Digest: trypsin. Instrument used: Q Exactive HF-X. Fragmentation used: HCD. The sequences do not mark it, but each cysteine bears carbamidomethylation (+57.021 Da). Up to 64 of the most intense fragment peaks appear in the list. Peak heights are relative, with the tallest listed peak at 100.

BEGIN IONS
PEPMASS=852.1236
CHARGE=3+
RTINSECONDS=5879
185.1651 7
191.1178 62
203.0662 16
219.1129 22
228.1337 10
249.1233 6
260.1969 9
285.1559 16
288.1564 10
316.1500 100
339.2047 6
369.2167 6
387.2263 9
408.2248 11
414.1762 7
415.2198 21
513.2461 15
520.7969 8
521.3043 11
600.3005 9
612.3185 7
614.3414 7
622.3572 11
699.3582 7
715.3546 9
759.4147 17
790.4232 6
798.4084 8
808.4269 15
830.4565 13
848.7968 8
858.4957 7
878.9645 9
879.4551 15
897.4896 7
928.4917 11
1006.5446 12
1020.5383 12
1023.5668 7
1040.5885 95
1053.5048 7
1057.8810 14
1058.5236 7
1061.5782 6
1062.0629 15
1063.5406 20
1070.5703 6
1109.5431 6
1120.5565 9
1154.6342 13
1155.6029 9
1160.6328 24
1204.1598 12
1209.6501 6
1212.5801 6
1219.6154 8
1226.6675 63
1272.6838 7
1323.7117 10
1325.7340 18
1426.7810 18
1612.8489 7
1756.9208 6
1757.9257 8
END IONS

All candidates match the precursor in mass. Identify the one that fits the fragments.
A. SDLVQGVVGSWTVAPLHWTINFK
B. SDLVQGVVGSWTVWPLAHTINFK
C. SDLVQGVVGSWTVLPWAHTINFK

Option B, SDLVQGVVGSWTVWPLAHTINFK. b and y ions that find a matching peak: 18 for A, 21 for B and 19 for C.

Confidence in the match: 99%
Fragment annotation:
408.2248	y3
521.3043	y4
622.3572	y5
759.4147	y6
830.4565	y7
1040.5885	y9
520.7969	y9^2+
1226.6675	y10
1325.7340	y11
1426.7810	y12
1612.8489	y13
1756.9208	y15
878.9645	y15^2+
928.4917	y16^2+
1006.5446	y18^2+
1070.5703	y19^2+
203.0662	b2
316.1500	b3
415.2198	b4
600.3005	b6
699.3582	b7
1023.5668	y9-NH3
1209.6501	y10-NH3
1061.5782	y19-H2O^2+
1062.0629	y19-NH3^2+
1212.5801	b12-NH3
288.1564	a3
387.2263	a4
228.1337	internal VQ
285.1559	internal VQG
1757.9257	y15 13C